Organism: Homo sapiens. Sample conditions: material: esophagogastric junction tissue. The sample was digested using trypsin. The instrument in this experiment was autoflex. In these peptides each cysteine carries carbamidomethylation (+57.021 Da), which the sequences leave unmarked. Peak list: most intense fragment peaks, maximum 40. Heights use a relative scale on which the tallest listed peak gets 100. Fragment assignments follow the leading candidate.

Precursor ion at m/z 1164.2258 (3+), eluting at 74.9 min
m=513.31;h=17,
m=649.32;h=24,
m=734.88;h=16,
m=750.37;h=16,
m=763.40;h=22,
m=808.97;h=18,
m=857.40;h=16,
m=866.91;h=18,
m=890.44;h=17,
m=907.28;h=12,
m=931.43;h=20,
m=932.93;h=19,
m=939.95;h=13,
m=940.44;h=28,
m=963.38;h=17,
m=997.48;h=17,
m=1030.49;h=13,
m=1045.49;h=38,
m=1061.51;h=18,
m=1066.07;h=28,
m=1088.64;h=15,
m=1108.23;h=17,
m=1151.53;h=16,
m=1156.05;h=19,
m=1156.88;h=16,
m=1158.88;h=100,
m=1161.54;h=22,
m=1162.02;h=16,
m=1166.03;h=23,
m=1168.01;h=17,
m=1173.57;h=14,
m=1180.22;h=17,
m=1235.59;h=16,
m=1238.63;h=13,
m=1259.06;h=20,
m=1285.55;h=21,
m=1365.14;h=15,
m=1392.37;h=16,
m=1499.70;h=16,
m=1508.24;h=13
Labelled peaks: 1238.63 -> y12, 649.32 -> b6, 939.95 -> b17 2+, 1045.49 -> b19 2+ +NP, 1365.14 -> b24 2+, 857.40 -> b16-H2O 2+, 931.43 -> b17-NH3 2+, 1161.54 -> b21-H2O 2+, 1162.02 -> b21-NH3 2+
Leading candidate: PSHLVDAHTAEVNCLSFNPYSEFILATGSADK
Confidence in the match: 0.60
Runners-up: none of these [0.40]